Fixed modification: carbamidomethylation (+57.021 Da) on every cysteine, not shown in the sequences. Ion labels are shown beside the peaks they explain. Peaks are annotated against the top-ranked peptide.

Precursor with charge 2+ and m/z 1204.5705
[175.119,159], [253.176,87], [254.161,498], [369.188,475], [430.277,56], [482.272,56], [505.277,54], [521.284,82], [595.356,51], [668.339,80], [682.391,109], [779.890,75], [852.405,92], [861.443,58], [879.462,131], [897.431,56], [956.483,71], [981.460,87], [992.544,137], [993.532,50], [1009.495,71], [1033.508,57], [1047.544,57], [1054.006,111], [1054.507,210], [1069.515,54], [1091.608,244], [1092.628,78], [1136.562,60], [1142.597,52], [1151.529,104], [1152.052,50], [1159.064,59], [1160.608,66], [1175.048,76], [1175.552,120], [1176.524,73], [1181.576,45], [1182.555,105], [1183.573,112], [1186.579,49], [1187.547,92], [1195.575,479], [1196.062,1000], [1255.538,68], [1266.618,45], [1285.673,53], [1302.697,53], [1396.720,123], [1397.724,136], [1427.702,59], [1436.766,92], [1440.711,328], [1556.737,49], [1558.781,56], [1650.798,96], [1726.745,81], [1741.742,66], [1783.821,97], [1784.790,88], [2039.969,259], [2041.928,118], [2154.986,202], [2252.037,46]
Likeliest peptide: no reliable match
Observed mass: 2407.126 Da

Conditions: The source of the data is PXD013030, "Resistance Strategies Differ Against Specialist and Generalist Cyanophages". Sample conditions: organism: Synechococcus; treatment: cyanophage infection. The proteins underwent trypsin digestion. Precursors were fragmented using HCD; instrument: Q Exactive.